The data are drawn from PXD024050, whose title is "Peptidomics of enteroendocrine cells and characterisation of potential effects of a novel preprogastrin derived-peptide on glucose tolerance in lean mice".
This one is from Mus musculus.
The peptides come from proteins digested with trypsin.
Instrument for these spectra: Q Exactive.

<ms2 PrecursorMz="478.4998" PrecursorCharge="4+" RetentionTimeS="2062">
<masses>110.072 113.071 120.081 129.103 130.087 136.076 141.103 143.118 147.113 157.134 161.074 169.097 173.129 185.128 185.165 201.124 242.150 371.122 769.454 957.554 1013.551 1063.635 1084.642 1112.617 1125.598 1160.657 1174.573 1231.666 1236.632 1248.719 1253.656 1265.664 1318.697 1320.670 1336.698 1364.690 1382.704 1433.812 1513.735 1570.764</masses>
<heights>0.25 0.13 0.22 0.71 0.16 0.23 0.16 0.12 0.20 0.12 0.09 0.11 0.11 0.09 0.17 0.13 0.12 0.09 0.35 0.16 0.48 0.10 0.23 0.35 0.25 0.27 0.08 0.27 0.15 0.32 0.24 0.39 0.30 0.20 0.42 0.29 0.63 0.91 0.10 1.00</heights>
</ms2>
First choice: AGLVGMEQSEHLRQVEK
Confidence in the match: 0.90
Formula: C80H135N25O27S
Calculated monoisotopic mass: 1909.9680 Da
Error: +1.1 ppm
Intensity explained: 38%
Bond coverage: 7 of 16
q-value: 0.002
Taxon: Mus musculus
Peak identities:
y(1) 147.113
y(9) 1125.598
y(10) 1253.656
y(11) 1382.704
y(12) 1513.735
y(13) 1570.764
b(3) 242.150
y(1)-H2O 129.103
y(1)-NH3 130.087
y(10)-NH3 1236.632
y(11)-H2O 1364.690
imm(H) 110.072